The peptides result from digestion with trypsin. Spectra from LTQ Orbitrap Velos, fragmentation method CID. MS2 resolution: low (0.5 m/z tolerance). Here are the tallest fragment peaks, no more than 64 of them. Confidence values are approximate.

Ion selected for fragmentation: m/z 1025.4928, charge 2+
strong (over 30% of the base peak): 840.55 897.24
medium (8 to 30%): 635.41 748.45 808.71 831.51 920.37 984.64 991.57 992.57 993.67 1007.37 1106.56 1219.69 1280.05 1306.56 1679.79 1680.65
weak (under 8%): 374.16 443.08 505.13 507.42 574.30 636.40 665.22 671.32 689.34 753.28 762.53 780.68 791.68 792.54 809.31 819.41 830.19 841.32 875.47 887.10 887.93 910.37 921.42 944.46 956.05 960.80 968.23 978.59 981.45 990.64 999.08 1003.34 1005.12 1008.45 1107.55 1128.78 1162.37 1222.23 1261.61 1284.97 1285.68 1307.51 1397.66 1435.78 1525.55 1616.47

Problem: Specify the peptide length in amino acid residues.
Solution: The peptide is 20 residues long.

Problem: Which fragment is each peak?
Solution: y5 507.42, y7 635.41, y7 M+1 636.40, y8 748.45, b7 or y17-18^2 831.51, y17^2 840.55, y18^2 897.24, y10 920.37, y10 M+1 921.42, b8 944.46, y11 991.57, y11 M+1 992.57, y12 1106.56, y12 M+1 1107.55, y13 1219.69, b12-17 1285.68, y14 1306.56, y14 M+1 1307.51, b13-18 1397.66, y15 1435.78, y17 1679.79, y17 M+1 1680.65

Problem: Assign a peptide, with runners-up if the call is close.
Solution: QEIPM[Oxidation]ESIDAGDIGAGVGFK
Estimated confidence: firm
Next best: none found

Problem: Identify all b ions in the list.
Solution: b8.

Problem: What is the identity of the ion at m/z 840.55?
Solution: The peak at m/z 840.55 comes from y17^2, that is, the last 17 residues (PMESIDAGDIGAGVGFK), charge 2+.